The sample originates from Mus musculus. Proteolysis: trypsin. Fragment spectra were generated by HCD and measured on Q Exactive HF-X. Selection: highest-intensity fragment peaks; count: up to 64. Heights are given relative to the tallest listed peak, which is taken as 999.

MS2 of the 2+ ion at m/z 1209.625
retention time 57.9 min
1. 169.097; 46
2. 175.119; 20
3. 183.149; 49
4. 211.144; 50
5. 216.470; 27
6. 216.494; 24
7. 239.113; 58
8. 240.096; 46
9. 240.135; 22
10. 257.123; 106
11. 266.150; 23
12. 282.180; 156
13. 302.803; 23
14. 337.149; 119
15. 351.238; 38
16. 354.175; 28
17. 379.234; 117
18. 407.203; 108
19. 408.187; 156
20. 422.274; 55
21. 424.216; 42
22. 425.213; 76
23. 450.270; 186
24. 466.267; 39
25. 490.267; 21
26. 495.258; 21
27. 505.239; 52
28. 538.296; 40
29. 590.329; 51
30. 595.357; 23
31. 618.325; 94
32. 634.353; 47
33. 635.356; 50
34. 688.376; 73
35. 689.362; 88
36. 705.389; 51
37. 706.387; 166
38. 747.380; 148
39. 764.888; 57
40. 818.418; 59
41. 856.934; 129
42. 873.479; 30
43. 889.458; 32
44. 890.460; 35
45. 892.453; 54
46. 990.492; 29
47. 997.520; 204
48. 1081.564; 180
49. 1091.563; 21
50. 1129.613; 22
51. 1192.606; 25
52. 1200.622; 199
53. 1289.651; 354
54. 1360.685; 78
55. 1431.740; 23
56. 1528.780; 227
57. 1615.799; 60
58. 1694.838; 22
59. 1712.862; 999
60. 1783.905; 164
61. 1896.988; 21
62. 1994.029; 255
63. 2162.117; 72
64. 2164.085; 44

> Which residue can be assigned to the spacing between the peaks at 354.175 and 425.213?
Spacing 71.038 -> alanine (A), residue mass 71.037.

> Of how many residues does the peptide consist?
25 residues in total.

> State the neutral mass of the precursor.
2417.235 Da, i.e. (m/z − 1.00728) × 2.

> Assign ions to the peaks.
169.10 [internal PA], 175.12 [y1+], 183.15 [internal PL-CO], 211.14 [internal PL], 239.11 [b2-H2O+], 240.10 [b2-NH3+], 240.14 [internal PAA], 257.12 [b2+], 266.15 [internal PAP], 282.18 [internal APL], 337.15 [b3-NH3+], 354.18 [b3+], 379.23 [internal PAPL], 407.20 [b4-H2O+], 408.19 [b4-NH3+], 424.22 [internal PSPAA], 425.21 [b4+], 450.27 [internal PAPLA], 466.27 [internal PLAPS], 505.24 [b5-NH3+], 618.33 [b6-NH3+], 635.36 [b6+], 688.38 [b7-H2O+], 689.36 [b7-NH3+], 706.39 [b7+], 747.38 [y7+], 764.89 [y16++], 818.42 [y8+], 856.93 [y18++], 889.46 [y9+], 890.46 [b9+], 892.45 [y19++], 990.49 [y10+], 997.52 [y21++], 1081.56 [y23++], 1091.56 [y11+], 1129.61 [b12+], 1192.61 [y12+], 1200.62 [precursor-H2O++], 1289.65 [y13+], 1360.69 [y14+], 1431.74 [y15+], 1528.78 [y16+], 1615.80 [y17+], 1694.84 [y18-H2O+], 1712.86 [y18+], 1783.91 [y19+], 1896.99 [y20+], 1994.03 [y21+], 2162.12 [y23+]

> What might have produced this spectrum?
QQPAPLAPSPAAPTTTAAPTTMAAR
Reliability: 99%

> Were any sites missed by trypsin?
Missed sites: 0.